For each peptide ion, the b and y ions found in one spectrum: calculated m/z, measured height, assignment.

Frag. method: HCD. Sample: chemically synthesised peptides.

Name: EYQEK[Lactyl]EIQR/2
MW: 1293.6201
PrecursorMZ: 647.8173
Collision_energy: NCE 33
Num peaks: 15
175.119 100 y1
273.156 1 y4++
293.113 5 b2
303.178 22 y2
373.214 6 y5++
416.262 24 y3
421.172 3 b3
440.190 2 b6++
501.764 2 y7++
545.304 42 y4
745.420 47 y5
750.330 7 b5
874.463 51 y6
879.373 6 b6
1002.521 34 y7

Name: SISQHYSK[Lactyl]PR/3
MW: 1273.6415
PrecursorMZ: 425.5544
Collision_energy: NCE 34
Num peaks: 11
175.119 8 y1
201.123 10 b2
272.172 20 y2
430.225 52 y6++
472.288 9 y3
537.770 12 y8++
559.320 61 y4
716.336 4 b6
722.383 100 y5
803.368 1 b7
859.442 47 y6

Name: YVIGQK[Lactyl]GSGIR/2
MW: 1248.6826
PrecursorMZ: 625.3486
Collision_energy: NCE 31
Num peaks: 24
175.119 26 y1
263.139 83 b2
288.203 1 y2
345.224 6 y3
376.223 4 b3
381.213 1 b6++
409.230 7 y7++
409.724 1 b7++
432.257 9 y4
433.245 3 b4
437.741 5 y8++
489.278 36 y5
494.283 28 y9++
543.817 3 y10++
561.303 2 b5
689.394 28 y6
761.419 1 b6
817.453 12 y7
874.474 100 y8
905.473 1 b8
962.494 1 b9
987.558 76 y9
1075.578 1 b10
1086.627 4 y10

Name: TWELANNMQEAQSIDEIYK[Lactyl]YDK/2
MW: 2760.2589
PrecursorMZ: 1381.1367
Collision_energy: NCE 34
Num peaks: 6
262.140 28 y2
288.134 100 b2
417.177 57 b3
425.203 41 y3
625.319 77 y4
788.383 75 y5

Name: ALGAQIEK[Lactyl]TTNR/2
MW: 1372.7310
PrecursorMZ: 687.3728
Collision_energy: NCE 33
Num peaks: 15
175.119 36 y1
185.128 20 b2
242.150 49 b3
289.162 5 y2
313.187 14 b4
390.210 9 y3
441.246 11 b5
491.257 33 y4
554.330 2 b6
691.373 40 y5
820.416 100 y6
933.500 89 y7
1061.559 50 y8
1132.596 11 y9
1189.617 61 y10

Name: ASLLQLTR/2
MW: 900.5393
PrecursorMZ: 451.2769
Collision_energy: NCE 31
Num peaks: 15
159.076 14 b2
175.119 24 y1
272.160 21 b3
276.167 15 y2
315.700 11 y5++
372.242 8 y6++
385.245 6 b4
389.251 32 y3
415.758 1 y7++
513.303 1 b5
517.309 100 y4
626.387 1 b6
630.393 89 y5
743.477 29 y6
830.509 9 y7

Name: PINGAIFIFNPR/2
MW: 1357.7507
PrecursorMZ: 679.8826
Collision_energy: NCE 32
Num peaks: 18
175.119 13 y1
211.144 51 b2
272.172 16 y2
325.187 23 b3
382.208 5 b4
386.215 14 y3
453.246 24 b5
533.283 24 y4
566.330 3 b6
646.367 26 y5
713.398 5 b7
793.436 51 y6
826.482 2 b8
906.520 62 y7
977.557 23 y8
1034.578 39 y9
1148.621 100 y10
1261.705 15 y11